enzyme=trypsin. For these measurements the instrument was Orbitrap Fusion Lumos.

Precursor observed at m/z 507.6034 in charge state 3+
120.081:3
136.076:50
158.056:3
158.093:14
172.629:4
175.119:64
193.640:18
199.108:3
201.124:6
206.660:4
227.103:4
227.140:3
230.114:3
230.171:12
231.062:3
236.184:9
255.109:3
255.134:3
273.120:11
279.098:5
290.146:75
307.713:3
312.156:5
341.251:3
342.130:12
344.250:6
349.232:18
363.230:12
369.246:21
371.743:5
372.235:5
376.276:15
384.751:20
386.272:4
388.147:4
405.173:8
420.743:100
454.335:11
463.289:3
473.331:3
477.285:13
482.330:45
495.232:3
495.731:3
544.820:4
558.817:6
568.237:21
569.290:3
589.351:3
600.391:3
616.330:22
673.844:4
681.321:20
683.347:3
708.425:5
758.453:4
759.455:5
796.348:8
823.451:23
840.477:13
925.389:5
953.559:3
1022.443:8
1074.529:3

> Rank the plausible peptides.
(+229.16)-RLPEDLYN(+0.98)DR
Match confidence: confident, 99%

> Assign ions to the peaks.
136.08 -> immonium Y | 158.09 -> y1-NH3 | 175.12 -> y1 | 193.64 -> b1^2 | 199.11 -> int PE-CO | 227.10 -> int PE | 230.17 -> intact tag | 231.06 -> int N(+0.98)D | 273.12 -> y2-NH3 | 279.10 -> int YN(+0.98) | 290.15 -> y2 | 342.13 -> int PED | 363.23 -> b4^2 | 386.27 -> b1 | 388.15 -> y3-NH3 | 405.17 -> y3 | 420.74 -> b5^2 | 477.29 -> b6^2 | 482.33 -> b2-NH3 | 558.82 -> b7^2 | 568.24 -> y4 | 616.33 -> b8^2 | 673.84 -> b9^2 | 681.32 -> y5 | 708.43 -> b4-NH3 | 796.35 -> y6 | 823.45 -> b5-NH3 | 840.48 -> b5 | 925.39 -> y7 | 953.56 -> b6 | 1022.44 -> y8

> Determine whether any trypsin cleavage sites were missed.
The sequence shows 1: after R1.

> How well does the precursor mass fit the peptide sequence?
Error +3.3 ppm vs. calculated m/z 507.6017.